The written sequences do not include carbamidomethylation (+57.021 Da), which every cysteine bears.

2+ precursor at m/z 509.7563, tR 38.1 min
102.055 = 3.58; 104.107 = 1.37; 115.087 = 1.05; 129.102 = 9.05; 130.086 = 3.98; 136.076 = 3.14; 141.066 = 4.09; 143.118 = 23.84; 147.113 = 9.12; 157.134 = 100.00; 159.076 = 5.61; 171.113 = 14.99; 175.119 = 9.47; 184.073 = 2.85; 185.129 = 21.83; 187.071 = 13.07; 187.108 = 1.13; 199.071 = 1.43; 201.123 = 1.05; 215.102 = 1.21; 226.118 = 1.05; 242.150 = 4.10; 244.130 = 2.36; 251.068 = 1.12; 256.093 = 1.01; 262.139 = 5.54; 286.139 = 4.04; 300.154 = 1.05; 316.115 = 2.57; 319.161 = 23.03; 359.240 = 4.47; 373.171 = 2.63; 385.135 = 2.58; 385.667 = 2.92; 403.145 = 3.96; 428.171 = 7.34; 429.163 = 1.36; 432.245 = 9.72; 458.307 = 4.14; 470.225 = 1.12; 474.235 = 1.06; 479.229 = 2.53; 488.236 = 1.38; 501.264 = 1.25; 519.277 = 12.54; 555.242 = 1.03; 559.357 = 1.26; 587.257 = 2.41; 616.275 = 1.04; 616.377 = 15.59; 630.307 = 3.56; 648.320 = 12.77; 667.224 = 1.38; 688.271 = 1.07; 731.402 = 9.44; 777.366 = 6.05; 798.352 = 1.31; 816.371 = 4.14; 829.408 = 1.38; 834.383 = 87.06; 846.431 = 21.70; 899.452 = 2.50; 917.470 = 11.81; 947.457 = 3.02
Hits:
1. ALGEESLGDK, probability 99%
Calculated monoisotopic mass: 1017.4979 Da
Matched intensity: 67%
Bonds covered: 9 of 9
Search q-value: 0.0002
Assigned peaks: 102.055 -> imm E; 129.102 -> y1-H2O+; 130.086 -> y1-NH3+; 147.113 -> y1+; 157.134 -> a2+; 159.076 -> GE-CO internal; 185.129 -> b2+; 187.071 -> GE internal; 201.123 -> SL internal; 242.150 -> b3+; 244.130 -> y2-H2O+; 262.139 -> y2+; 300.154 -> LGE internal; 316.115 -> GEE internal; 319.161 -> y3+; 373.171 -> SLGD internal; 403.145 -> GEES internal; 432.245 -> y4+; 474.235 -> y9++; 501.264 -> y5-H2O+; 519.277 -> y5+; 630.307 -> y6-H2O+; 648.320 -> y6+; 777.366 -> y7+; 816.371 -> y8-H2O+; 834.383 -> y8+
Likely co-fragmented peptide: VADDGTVAIR [z=2] - 171.113 -> b2+; 175.119 -> y1+; 286.139 -> b3+; 359.240 -> y3+; 458.307 -> y4+; 559.357 -> y5+; 616.377 -> y6+; 731.402 -> y7+; 846.431 -> y8+; 917.470 -> y9+

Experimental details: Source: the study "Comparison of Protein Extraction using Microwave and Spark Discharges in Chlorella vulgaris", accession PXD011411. Sample species: Chlorella vulgaris. Sample conditions: material: whole cells; treatment: spark discharge; extract: pellet; time: directly processed. Proteins were cut into peptides with trypsin. MS2 spectra: HCD, acquired on Q Exactive.